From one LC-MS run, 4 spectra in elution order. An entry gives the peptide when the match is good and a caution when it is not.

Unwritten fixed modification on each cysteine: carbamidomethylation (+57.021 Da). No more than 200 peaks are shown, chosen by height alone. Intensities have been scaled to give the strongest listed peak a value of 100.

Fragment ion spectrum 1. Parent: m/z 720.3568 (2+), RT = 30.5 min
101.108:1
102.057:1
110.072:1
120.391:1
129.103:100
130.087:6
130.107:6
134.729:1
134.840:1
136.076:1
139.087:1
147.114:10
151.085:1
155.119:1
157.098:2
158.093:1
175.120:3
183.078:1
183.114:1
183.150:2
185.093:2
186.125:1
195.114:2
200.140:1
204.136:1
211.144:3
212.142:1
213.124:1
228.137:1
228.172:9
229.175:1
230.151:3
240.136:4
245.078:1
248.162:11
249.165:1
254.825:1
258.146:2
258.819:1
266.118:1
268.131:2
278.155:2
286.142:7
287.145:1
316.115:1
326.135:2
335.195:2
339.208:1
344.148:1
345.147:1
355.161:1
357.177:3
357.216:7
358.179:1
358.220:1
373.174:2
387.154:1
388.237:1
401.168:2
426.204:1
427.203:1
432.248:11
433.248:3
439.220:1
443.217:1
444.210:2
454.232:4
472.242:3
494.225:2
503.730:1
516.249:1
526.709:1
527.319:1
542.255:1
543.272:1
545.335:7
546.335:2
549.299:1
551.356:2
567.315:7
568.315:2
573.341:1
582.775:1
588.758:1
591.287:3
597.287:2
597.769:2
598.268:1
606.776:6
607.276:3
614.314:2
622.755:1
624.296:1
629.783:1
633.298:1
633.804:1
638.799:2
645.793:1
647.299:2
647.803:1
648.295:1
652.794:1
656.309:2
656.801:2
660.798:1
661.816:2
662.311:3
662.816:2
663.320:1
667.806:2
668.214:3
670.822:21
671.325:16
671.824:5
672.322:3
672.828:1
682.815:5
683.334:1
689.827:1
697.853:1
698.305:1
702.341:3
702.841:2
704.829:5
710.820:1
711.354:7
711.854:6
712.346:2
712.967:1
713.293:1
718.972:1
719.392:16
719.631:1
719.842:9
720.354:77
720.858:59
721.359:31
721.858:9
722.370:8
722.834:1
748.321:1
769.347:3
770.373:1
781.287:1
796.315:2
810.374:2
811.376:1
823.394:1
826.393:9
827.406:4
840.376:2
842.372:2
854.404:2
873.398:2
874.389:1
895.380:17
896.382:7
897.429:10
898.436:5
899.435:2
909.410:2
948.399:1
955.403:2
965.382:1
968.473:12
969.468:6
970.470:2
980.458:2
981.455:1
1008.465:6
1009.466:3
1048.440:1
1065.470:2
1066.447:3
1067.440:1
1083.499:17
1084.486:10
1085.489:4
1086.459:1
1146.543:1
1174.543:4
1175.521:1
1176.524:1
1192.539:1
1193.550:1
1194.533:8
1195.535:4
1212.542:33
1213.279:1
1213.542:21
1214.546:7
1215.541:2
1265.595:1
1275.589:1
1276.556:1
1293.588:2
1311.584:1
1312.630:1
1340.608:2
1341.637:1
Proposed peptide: VKEDAAGSDLPSTK and a sodium ion in place of a proton (+21.982 Da), position not fixed by the fragments
Match probability: 90%
Identified fragments:
mz,ion
101.108,K immonium
102.057,E immonium
129.103,y1-18
130.087,y1-17
130.107,y1-18 M+1
147.114,y1
157.098,internal PS-28
185.093,internal PS
211.144,b2-17
228.172,b2
229.175,b2 M+1
230.151,y2-18
240.136,internal KE-18
245.078,internal ED
248.162,y2
249.165,y2 M+1
258.146,internal KE
268.131,internal PST-18
286.142,internal PST
287.145,internal PST M+1
316.115,internal EDA
335.195,y3
339.208,b3-18
355.161,internal KED-18
357.216,b3
358.220,b3 M+1
373.174,internal KED
387.154,internal EDAA
432.248,y4
433.248,y4 M+1
444.210,internal KEDA
454.232,b4-18
472.242,b4
527.319,y5-18
542.255,y11^2
545.335,y5
546.335,y5 M+1
597.287,b6-17
597.769,y12-18^2
598.268,y12-18^2 M+1
606.776,y12^2
607.276,y12^2 M+1
614.314,b6
638.799,b13-17^2
647.299,b13^2
647.803,b13^2 M+1
661.816,y13-18^2
662.311,y13-17^2
662.816,y13-17^2 M+1
663.320,y13-17^2 M+2
670.822,y13^2
671.325,y13^2 M+1
671.824,y13^2 M+2
672.322,y13^2 M+3
711.354,parent-18^2
711.854,parent-18^2 M+1
720.354,parent^2
720.858,parent^2 M+1
721.359,parent^2 M+2
721.858,parent^2 M+3
826.393,y8
895.380,b9
896.382,b9 M+1
897.429,y9
898.436,y9 M+1
899.435,y9 M+2
968.473,y10
969.468,y10 M+1
970.470,y10 M+2
1008.465,b10
1009.466,b10 M+1
1083.499,y11
1174.543,b12-18
1175.521,b12-17
1176.524,b12-17 M+1
1192.539,b12
1193.550,b12 M+1
1194.533,y12-18
1195.535,y12-18 M+1
1212.542,y12
1213.542,y12 M+1
1214.546,y12 M+2
1215.541,y12 M+3
1275.589,b13-18
1293.588,b13

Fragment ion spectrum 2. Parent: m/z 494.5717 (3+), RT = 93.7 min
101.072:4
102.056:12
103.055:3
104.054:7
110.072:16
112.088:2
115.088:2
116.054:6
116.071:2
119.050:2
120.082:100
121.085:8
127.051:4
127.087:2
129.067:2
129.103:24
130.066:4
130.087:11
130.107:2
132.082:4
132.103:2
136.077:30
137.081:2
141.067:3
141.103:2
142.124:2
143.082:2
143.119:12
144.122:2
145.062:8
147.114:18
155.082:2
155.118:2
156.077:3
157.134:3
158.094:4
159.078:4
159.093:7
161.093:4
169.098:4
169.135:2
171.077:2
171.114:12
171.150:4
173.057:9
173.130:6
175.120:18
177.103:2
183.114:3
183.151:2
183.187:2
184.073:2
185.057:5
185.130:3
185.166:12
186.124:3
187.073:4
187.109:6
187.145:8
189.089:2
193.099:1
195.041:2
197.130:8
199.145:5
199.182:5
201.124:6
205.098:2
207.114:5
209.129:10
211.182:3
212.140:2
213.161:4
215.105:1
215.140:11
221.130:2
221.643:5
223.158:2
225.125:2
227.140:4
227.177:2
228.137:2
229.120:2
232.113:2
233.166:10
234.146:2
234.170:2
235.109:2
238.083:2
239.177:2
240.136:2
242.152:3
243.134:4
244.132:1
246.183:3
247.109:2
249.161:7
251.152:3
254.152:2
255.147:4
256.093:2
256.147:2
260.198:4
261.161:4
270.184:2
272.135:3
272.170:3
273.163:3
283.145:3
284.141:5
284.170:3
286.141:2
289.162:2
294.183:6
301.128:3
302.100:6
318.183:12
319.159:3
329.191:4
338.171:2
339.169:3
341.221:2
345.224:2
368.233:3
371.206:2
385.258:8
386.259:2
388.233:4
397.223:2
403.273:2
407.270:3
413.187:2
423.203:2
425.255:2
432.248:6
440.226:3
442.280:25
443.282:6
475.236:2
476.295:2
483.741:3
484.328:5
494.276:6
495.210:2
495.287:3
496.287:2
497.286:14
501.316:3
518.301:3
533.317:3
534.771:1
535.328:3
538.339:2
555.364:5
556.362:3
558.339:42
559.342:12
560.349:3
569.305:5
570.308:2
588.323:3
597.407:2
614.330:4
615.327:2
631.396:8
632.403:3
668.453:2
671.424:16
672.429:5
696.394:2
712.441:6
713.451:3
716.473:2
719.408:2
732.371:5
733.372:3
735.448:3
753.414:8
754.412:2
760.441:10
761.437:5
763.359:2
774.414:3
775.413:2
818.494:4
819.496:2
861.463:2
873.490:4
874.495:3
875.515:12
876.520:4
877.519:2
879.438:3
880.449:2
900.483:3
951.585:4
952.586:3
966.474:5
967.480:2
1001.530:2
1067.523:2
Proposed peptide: N[+0.9840]GELTSFYHLGDK
Match probability: 80%
Other candidates: none of these (confidence 20%)
Identified fragments:
mz,ion
102.056,E immonium
110.072,H immonium
120.082,F immonium
121.085,F immonium M+1
129.103,y1-18
130.087,y1-17
130.107,y1-18 M+1
136.077,Y immonium
137.081,Y immonium M+1
145.062,a2
147.114,y1
173.057,b2
244.132,y2-18
286.141,internal LGD
302.100,b3
423.203,internal HLGD
432.248,y4
440.226,y7^2
483.741,y8^2
569.305,y5
570.308,y5 M+1
732.371,y6
733.372,y6 M+1
879.438,y7
880.449,y7 M+1
966.474,y8
967.480,y8 M+1
1067.523,y9

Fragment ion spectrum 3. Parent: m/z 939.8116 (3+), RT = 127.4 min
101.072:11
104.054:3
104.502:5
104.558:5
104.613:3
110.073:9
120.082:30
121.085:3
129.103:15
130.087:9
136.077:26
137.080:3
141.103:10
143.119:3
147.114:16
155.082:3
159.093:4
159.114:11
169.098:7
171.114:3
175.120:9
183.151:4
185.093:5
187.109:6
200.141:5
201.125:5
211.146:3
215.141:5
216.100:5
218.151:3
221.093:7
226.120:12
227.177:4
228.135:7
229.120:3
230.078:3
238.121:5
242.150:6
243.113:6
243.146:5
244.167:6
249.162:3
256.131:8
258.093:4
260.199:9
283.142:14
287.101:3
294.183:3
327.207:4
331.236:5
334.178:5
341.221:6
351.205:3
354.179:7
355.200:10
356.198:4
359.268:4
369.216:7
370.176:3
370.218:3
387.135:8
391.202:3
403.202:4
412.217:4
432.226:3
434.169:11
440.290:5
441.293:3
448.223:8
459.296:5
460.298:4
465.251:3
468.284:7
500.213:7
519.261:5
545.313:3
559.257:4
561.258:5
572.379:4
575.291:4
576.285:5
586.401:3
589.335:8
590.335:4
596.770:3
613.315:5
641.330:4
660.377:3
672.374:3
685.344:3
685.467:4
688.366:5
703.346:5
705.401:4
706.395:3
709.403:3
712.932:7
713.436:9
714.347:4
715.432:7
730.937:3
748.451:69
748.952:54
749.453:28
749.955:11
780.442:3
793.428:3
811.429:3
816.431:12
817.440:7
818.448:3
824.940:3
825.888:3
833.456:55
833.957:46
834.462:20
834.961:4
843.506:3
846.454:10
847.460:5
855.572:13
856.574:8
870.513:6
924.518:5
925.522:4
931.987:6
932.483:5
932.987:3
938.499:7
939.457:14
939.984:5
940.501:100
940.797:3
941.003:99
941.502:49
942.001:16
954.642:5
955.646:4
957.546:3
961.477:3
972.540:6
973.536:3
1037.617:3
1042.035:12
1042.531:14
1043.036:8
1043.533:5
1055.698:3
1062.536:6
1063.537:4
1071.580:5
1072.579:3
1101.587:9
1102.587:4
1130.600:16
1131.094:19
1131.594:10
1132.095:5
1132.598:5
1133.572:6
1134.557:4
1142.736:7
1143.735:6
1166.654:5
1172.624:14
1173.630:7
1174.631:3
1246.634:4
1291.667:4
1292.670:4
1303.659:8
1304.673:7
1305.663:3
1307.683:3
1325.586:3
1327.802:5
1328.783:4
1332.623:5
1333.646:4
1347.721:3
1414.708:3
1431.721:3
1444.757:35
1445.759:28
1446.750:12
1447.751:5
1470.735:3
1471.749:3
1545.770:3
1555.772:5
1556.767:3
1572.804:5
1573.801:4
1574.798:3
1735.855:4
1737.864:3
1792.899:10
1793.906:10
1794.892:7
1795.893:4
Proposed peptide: SVFGNDIPCEILYNYHLAHITNPK via the M+2 peak
Match probability: 50%
Other candidates: none of these (confidence 50%)
Identified fragments:
mz,ion
110.073,H immonium
120.082,F immonium
121.085,F immonium M+1
129.103,y1-18
130.087,y1-17
136.077,Y immonium
137.080,Y immonium M+1
147.114,y1
159.114,a2
169.098,b2-18
187.109,b2
244.167,y2
334.178,b3
391.202,b4
709.403,y6
780.442,y7
1042.035,y17^2
1042.531,y17^2 M+1
1043.036,y17^2 M+2
1043.533,y17^2 M+3
1307.683,y11

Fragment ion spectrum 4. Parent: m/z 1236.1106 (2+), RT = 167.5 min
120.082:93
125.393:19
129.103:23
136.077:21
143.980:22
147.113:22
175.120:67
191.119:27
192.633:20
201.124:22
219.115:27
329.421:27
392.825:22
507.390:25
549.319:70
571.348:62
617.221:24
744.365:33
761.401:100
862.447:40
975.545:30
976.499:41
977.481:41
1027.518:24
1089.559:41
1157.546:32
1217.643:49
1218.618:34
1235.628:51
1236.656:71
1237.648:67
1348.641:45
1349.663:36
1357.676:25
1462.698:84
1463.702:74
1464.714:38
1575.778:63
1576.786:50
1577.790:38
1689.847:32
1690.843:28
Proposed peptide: AFNDADFLLNMQLNTPDNFLR via the M+2 peak
Match probability: 95%
Identified fragments:
mz,ion
120.082,F immonium
175.120,y1
191.119,a2
219.115,b2
549.319,y4
617.221,b6-17
744.365,y6-17
761.401,y6
862.447,y7
976.499,y8
1089.559,y9
1217.643,y10
1348.641,y11
1462.698,y12
1463.702,y12 M+1
1464.714,y12 M+2
1575.778,y13
1576.786,y13 M+1
1577.790,y13 M+2

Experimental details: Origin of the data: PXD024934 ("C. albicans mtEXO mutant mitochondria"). The biological material was derived from Candida albicans. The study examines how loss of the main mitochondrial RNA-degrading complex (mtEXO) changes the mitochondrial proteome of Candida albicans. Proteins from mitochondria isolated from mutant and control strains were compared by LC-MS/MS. The proteins were cleaved with trypsin. MS/MS on LTQ Orbitrap Elite, fragmentation by HCD.